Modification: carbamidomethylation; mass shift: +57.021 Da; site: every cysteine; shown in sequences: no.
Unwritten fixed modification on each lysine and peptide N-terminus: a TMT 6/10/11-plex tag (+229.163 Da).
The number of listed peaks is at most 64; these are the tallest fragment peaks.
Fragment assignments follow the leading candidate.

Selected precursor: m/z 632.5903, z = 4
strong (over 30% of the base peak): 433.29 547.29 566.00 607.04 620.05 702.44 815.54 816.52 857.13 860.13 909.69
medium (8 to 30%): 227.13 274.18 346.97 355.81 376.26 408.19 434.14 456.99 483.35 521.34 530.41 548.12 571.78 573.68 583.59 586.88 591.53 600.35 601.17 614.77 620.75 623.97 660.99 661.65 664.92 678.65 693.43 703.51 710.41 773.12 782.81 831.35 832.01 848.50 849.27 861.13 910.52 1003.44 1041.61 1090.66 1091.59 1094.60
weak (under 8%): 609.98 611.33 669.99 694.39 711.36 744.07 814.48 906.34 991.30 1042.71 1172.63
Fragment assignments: 376.26 = y1 +K, 433.29 = y2 +G, 547.29 = y3 +N, 274.18 = y3^2+, 710.41 = y4 +Y, 355.81 = y4^2+, 483.35 = y7^2+ +VGV, 600.35 = y9^2+ +SM[Oxidation], 678.65 = y11^2+ +VG, 744.07 = y12^2+ +M, 857.13 = y14^2+ +PE, 702.44 = b4, 815.54 = b5 +L, 1041.61 = b7 +PE, 1172.63 = b8 +M, 664.92 = b10^2+ +VG, 831.35 = b13^2+ +SM[Oxidation]V, 860.13 = b14^2+ +G, 909.69 = b15^2+ +V, 991.30 = b16^2+ +Y, 693.43 = y4-17, 1094.60 = y8-18, 773.12 = b12-18^2+, 434.14 = y2 13C, 548.12 = y3 13C, 694.39 = y4-17 13C, 703.51 = b4 13C, 711.36 = y4 13C, 816.52 = b5 13C, 1042.71 = b7 13C
Best candidate: DMIILPEMVGSM[Oxidation]VGVYNGK (prob. 98%)
Modified residues: oxidation on M12 | Error: +0.8 ppm | Share of listed intensity explained: 56% | Backbone bonds with an ion: 12 of 18 | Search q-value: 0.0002 | Source protein: Small ribosomal subunit protein uS19 (RPS15, P62841) | Protein positions: 82-100 | Species: Homo sapiens | Stretches of unproven order: D1-I4, P6-E7, V9-G10, S11-M12

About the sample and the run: Sample organism: Homo sapiens. Sample conditions: fraction: 17. Proteins were proteolysed with trypsin. MS instrument: Orbitrap Fusion Lumos | fragmentation: CID. Fragments were measured at unit resolution, so match them within 0.5 m/z.